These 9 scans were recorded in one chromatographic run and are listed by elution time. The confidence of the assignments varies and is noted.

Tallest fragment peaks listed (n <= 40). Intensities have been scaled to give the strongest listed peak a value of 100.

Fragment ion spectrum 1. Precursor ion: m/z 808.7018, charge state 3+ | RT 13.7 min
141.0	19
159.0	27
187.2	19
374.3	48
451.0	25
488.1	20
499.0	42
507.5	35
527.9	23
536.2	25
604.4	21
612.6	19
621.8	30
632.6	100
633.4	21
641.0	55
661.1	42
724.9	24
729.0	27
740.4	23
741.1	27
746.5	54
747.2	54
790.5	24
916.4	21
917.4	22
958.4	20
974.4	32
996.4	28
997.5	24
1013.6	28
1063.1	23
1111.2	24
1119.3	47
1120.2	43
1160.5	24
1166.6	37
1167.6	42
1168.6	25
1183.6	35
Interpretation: GEP[Oxidation]GPQGHAGAQGPPGPP[Oxidation]GNNGSP[Oxidation]GGK (prob. 0.55) or GEP[Oxidation]GPQGHAGAQGPP[Oxidation]GPPGNNGSP[Oxidation]GGK (prob. 0.15)
Assignments under the best match:
- y4, 374.3
- y7, 632.6
- y8, 746.5
- y10, 916.4
- y11, 1013.6
- y11²⁺, 507.5
- y12²⁺, 536.2
- y13, 1167.6
- y24²⁺, 1063.1
- b2, 187.2
- b13, 1160.5
- b25²⁺, 1111.2
- y11-NH3, 996.4
- b11-NH3, 958.4
- y13 isotope, 1168.6

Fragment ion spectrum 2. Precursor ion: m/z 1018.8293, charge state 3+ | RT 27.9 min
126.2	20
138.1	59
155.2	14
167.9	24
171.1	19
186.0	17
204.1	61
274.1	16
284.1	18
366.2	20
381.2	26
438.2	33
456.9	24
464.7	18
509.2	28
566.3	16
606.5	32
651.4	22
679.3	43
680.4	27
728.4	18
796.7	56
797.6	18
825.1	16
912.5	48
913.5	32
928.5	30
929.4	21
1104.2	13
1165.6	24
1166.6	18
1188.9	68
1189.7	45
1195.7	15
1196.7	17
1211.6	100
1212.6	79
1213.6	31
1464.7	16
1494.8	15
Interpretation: no confident match

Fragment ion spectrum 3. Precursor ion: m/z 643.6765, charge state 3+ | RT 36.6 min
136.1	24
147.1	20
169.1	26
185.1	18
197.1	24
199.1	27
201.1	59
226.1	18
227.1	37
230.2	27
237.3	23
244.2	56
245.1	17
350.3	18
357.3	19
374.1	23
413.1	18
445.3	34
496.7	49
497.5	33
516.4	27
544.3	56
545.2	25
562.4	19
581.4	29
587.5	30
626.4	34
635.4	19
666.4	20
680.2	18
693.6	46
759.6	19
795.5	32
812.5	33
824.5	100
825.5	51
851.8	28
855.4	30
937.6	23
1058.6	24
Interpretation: PEM[Oxidation]AVPDVHLPELQLPK (prob. 0.98)
Assignments:
- y1, 147.1
- y2, 244.2
- y3, 357.3
- y7, 824.5
- y8, 937.6
- y10²⁺, 587.5
- y12²⁺, 693.6
- b2, 227.1
- b3, 374.1
- b4, 445.3
- b5, 544.3
- b8, 855.4
- b9²⁺, 496.7
- b12²⁺, 666.4
- y5-NH3, 581.4
- a2, 199.1
- b5 isotope, 545.2
- y7 isotope, 825.5

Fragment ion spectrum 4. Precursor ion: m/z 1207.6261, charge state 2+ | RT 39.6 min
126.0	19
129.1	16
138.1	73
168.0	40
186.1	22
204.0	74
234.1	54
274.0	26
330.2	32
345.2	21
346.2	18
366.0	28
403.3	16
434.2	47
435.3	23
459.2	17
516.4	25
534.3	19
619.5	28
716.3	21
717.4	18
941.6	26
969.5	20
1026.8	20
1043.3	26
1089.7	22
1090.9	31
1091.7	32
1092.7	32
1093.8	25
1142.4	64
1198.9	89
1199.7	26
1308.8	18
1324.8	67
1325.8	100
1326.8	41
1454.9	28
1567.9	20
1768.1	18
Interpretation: MPTFGLSLLEPRPSGPEAVAESK with an M+1 precursor (prob. 0.90)
Assignments:
- y2, 234.1
- y4, 434.2
- y13, 1324.8
- y19²⁺, 969.5
- b3, 330.2
- b5, 534.3
- b10, 1089.7
- b21²⁺, 1090.9
- y1-H2O, 129.1
- y3-H2O, 345.2
- b4-H2O, 459.2
- b12-NH3, 1325.8
- a6, 619.5
- b5-H2O or y5-NH3, 516.4
- b7-H2O or y7-NH3, 716.3
- b12-NH3 isotope, 1326.8

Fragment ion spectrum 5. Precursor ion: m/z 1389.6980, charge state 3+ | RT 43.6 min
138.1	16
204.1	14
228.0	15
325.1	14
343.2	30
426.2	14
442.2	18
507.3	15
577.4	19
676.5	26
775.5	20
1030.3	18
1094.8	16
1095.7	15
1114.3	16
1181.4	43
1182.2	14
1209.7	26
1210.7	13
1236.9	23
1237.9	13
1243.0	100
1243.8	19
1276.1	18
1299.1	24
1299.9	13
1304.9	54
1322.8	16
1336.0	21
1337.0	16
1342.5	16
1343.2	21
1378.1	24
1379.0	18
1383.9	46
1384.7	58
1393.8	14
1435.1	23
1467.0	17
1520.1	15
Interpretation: AALPSHVVTMLDNFPTNLHPMSQLSAAITALNSESNFAR with an M+1 precursor (prob. 0.85)
Assignments:
- y4, 507.3
- y11, 1209.7
- y12, 1322.8
- y13, 1393.8
- y23²⁺, 1236.9
- y25²⁺, 1336.0
- b6, 577.4
- b7, 676.5
- b8, 775.5
- b19²⁺, 1030.3
- y34³⁺ or b23-H2O²⁺, 1243.0
- b25-H2O²⁺ or b25-NH3²⁺, 1343.2
- y11 isotope, 1210.7

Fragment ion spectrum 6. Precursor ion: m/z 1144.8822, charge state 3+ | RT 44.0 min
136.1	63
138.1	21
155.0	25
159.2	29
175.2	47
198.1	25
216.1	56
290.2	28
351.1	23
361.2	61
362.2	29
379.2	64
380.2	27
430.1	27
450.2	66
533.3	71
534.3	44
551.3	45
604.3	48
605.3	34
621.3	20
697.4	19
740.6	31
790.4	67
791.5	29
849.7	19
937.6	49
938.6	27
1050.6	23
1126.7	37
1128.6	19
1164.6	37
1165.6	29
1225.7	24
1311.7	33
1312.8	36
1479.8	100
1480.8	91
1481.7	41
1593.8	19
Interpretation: [Carbamyl]-ATYATSDFTLLELNNAANPAFNLFWAGWDR (prob. 0.90)
Assignments:
- y1, 175.2
- y2, 290.2
- y4, 533.3
- y5, 604.3
- y6, 790.4
- y7, 937.6
- y8, 1050.6
- y9, 1164.6
- y10, 1311.7
- y12, 1479.8
- y12²⁺, 740.6
- y13, 1593.8
- b2, 216.1
- b3, 379.2
- b4, 450.2
- b5, 551.3
- b15²⁺, 849.7
- b2-H2O, 198.1
- b3-H2O, 361.2
- b6-NH3, 621.3
- imm(Y), 136.1
- imm(W), 159.2
- y6 isotope, 791.5
- y7 isotope, 938.6
- y9 isotope, 1165.6
- y12 isotope, 1480.8

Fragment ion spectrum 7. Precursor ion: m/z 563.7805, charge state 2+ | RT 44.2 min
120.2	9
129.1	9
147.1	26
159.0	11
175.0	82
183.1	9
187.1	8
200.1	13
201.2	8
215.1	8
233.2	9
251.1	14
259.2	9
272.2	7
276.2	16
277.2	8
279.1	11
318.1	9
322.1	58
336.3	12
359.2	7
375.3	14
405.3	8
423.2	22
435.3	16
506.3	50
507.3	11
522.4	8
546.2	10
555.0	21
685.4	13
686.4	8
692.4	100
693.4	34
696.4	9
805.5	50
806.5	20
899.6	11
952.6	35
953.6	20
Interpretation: [Carbamyl]-MFLWMVTR (prob. 0.85)
Assignments:
- y2, 276.2
- y3, 375.3
- y4, 506.3
- y5, 692.4
- y6, 805.5
- y7, 952.6
- b2, 322.1
- b3, 435.3
- y2-NH3, 259.2
- a1, 147.1
- b1 or y1, 175.0
- prec-H2O²⁺, 555.0
- imm(F), 120.2
- imm(W), 159.0
- y4 isotope, 507.3
- y5 isotope, 693.4
- y6 isotope, 806.5
- y7 isotope, 953.6

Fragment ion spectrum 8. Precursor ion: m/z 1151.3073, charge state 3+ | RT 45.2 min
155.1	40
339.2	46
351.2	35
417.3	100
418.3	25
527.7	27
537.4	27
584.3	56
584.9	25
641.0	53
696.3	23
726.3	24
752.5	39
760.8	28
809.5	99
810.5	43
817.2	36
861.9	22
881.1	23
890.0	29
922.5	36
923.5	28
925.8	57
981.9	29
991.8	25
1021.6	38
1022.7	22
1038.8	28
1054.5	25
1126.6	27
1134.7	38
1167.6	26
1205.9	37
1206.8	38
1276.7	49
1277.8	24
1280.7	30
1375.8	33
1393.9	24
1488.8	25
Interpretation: DEGPKGPSATNLIIGSIAGAILVAAIVLGGTGWGFK with an M+1 precursor (prob. 0.99)
Assignments:
- y3, 351.2
- y4, 537.4
- y7, 752.5
- y8, 809.5
- y9, 922.5
- y10, 1021.6
- y11, 1134.7
- y12, 1205.9
- y13, 1276.7
- y14, 1375.8
- y15, 1488.8
- b6, 584.3
- b11, 1054.5
- b11²⁺, 527.7
- b12, 1167.6
- b13, 1280.7
- b13²⁺, 641.0
- b14, 1393.9
- b15²⁺, 726.3
- b18²⁺, 861.9
- b19²⁺, 890.0
- b20²⁺, 925.8
- b21²⁺, 981.9
- b22²⁺, 1038.8
- b19-H2O²⁺, 881.1
- b26-H2O²⁺, 1206.8
- y8 isotope, 810.5
- y10 isotope, 1022.7
- y13 isotope, 1277.8

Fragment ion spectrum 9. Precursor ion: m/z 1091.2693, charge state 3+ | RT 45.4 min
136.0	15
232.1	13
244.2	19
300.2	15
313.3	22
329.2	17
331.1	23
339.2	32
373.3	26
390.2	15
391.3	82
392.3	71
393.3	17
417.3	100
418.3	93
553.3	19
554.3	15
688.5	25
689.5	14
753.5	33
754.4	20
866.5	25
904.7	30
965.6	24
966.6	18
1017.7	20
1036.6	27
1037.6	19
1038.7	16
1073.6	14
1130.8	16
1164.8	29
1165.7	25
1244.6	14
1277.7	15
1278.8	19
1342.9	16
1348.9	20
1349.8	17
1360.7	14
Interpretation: SLQWTTVATFLYAEVFAVLLLCIPFISPK with an M+1 precursor (prob. 0.90)
Assignments:
- y2, 244.2
- y3, 331.1
- y6, 688.5
- y8, 904.7
- y9, 1017.7
- y10, 1130.8
- y12, 1342.9
- y23²⁺, 1277.7
- b3, 329.2
- y3-H2O, 313.3
- imm(Y), 136.0
- y6 isotope, 689.5

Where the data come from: The biological material was derived from Mus musculus. Conditions of this sample: strain: C57BL/6J; material: sciatic nerve myelin fraction (pooled nerves); extract: myelin isolated by sucrose gradient ultracentrifugation. Proteolysis: trypsin. Acquisition details: instrument Orbitrap Fusion Lumos, fragmentation HCD. MS2 resolution: low (0.5 m/z tolerance).